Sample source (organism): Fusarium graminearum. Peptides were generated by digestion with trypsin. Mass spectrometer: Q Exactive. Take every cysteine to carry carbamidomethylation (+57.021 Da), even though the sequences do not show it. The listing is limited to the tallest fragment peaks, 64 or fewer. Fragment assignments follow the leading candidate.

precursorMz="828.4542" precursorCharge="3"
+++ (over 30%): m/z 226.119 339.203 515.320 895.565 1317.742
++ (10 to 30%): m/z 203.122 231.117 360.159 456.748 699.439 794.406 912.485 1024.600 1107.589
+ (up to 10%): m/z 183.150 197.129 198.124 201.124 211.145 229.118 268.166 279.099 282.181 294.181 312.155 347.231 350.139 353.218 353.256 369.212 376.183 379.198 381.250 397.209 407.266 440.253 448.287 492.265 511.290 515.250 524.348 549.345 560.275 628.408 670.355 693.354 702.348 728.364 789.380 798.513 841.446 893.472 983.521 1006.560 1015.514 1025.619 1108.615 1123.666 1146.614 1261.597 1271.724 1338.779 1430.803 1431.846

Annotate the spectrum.
201.124 y4-NH3++
203.122 a2+
231.117 b2+
268.166 internal PVA
282.181 internal PAL
347.231 y3+
353.218 internal PALA
360.159 b3+
369.212 internal ISPA
381.250 internal PVAL
397.209 internal EPVA
448.287 y9++
515.320 y5+
560.275 b5+
628.408 y6+
699.439 y7+
728.364 b7+
798.513 y8+
841.446 b8+
895.565 y9+
912.485 b9+
983.521 b10+
1024.600 y10+
1123.666 y11+
1261.597 b12+

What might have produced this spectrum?
MVEISPALAAYDVVEPVALPALSK [almost certain, 99%]